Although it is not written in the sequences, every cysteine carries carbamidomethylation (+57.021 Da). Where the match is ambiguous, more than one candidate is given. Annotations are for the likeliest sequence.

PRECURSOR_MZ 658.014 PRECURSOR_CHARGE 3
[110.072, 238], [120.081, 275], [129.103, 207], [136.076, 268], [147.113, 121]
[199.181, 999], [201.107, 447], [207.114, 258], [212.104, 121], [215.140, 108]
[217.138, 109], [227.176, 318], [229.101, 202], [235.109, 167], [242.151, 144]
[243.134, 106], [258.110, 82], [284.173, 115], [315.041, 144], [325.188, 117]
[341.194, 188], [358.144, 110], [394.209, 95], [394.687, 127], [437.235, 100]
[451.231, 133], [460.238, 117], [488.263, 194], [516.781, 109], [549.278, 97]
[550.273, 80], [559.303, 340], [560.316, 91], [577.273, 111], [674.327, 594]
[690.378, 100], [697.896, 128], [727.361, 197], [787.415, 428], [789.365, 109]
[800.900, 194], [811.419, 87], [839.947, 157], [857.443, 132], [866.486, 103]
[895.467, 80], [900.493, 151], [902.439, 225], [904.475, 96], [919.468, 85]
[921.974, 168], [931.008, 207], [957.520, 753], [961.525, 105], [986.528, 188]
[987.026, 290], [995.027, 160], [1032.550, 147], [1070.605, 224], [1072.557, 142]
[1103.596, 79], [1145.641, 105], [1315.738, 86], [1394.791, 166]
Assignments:
147.11	y1+ +K
284.17	y2+ +H
341.19	y3+ +G
488.26	y4+ +F
559.30	y5+ +A
674.33	y6+ +D
787.42	y7+ +L
394.21	y7++
900.49	y8+ +L
957.52	y9+ +G
1070.61	y10+ +I
1394.79	y13+ +PNI
697.90	y13++
866.49	y16++ +LSH
931.01	y17++ +E
789.37	b7+
902.44	b8+ +I
1072.56	b10+ +IG
129.10	y1-H2O+
904.48	b17-H2O++
986.53	p++
199.18	internal II-CO
212.10	internal PN
215.14	internal EL-CO
227.18	internal II
243.13	internal EL
325.19	internal PNI
110.07	imm(H)
120.08	imm(F)
987.03	p++ 13C
Interpretation: (pyro)-QELSHPNIIGLLDAFGHK
Certainty: 99%
Modifications: cyclisation to pyroglutamate on the N-terminus | Chemical formula: C90H138N24O26 | Calculated monoisotopic mass: 1971.0214 Da | Intensity explained: 61% | Source protein: Cyclin-dependent kinase 7 (CDK7, P50613) | Location: 67-84 | Species: Homo sapiens | Observed mass: 1971.020 Da

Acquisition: Sample: Homo sapiens. MS/MS fragmentation: HCD.